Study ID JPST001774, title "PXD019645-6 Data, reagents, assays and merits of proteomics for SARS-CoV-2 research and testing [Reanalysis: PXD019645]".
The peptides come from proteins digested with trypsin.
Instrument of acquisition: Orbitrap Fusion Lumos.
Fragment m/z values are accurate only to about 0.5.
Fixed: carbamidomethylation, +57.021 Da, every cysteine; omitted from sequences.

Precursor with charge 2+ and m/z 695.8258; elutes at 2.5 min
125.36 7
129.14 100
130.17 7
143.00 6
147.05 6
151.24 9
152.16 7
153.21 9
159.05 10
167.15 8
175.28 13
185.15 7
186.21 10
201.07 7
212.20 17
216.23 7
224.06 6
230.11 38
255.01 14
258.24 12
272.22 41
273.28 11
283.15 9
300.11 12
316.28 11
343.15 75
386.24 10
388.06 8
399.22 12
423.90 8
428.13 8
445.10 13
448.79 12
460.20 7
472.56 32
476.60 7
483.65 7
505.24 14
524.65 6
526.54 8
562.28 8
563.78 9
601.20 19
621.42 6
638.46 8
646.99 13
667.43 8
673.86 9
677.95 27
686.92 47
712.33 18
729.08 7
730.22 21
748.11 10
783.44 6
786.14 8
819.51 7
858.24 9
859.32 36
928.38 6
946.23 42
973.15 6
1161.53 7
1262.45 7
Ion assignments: y1 at 175.28, b2-H2O at 212.20, b2 at 230.11, y2-NH3 at 255.01, y2 at 272.22, b3-NH3 at 300.11, y3 at 343.15, b4-NH3 at 428.13, b4 at 445.10, b8²⁺ at 460.20, y5 at 601.20, prec-H2O²⁺ at 686.92, y6-H2O at 712.33, y6 at 730.22, y7 at 859.32, y8-H2O at 928.38, y8 at 946.23, y10 at 1161.53, y11 at 1262.45
Best hit: KTSQSEEEEAPR - almost certain
Mods: none | Precursor error: -0.1 ppm | Bond coverage: 10 of 11 | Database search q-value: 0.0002 | Neutral mass: 1389.637 Da